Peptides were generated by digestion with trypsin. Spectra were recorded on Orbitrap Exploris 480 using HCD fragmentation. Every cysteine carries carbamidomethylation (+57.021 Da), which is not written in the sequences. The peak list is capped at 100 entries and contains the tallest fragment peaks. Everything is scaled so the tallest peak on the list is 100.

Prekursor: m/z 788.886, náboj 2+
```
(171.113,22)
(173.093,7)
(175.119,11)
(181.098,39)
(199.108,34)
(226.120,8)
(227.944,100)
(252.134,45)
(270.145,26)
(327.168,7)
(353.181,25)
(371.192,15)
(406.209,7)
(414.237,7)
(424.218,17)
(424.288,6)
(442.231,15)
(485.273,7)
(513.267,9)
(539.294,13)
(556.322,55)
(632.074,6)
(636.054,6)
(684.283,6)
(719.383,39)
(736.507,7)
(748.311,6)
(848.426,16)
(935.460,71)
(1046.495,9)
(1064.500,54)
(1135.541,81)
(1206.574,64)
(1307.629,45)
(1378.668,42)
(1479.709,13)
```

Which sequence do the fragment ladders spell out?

A neutral mass of 1575.757 Da follows from the precursor at m/z 788.886 with charge 2+.

For the y series, read from the C-terminus and start from water plus a proton (19.018):
y1 175.119: +156.101 = R
y? 556.322: +381.203 = an unassigned stretch
y? 719.383: +163.061 = Y
y? 848.426: +129.043 = E
y? 935.460: +87.034 = S
y? 1064.500: +129.040 = E
y? 1135.541: +71.041 = A
y? 1206.574: +71.033 = A
y? 1307.629: +101.055 = T
y? 1378.668: +71.039 = A
y? 1479.709: +101.041 = T
Last y -> MH+ (whole peptide): 97.06 = P

Reading the b ions from the N-terminus, with a proton (1.007) as the start:
b2 199.108: +198.101 = a gap, perhaps P + T
b3 270.145: +71.037 = A
b4 371.192: +101.047 = T
b5 442.231: +71.039 = A
b6 513.267: +71.036 = A

Putting the steps together: PTATAAESEY<381.203>R. This is not a full sequence.

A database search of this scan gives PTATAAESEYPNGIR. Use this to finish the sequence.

The gap of 381.203 is PNGI, calculated 381.201.
Peptide mass: 1575.753 Da (calculated).

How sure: secure
Peak labels:
ion	m/z
a2	171.113
internal TA	173.093
y1	175.119
b2-H2O	181.098
b2	199.108
b3-H2O	252.134
b3	270.145
b4-H2O	353.181
b4	371.192
a5	414.237
b5-H2O	424.218
b5	442.231
a6	485.273
b6	513.267
y5-NH3	539.294
y5	556.322
y6	719.383
y7	848.426
y8	935.460
y9-H2O	1046.495
y9	1064.500
y10	1135.541
y11	1206.574
y12	1307.629
y13	1378.668
y14	1479.709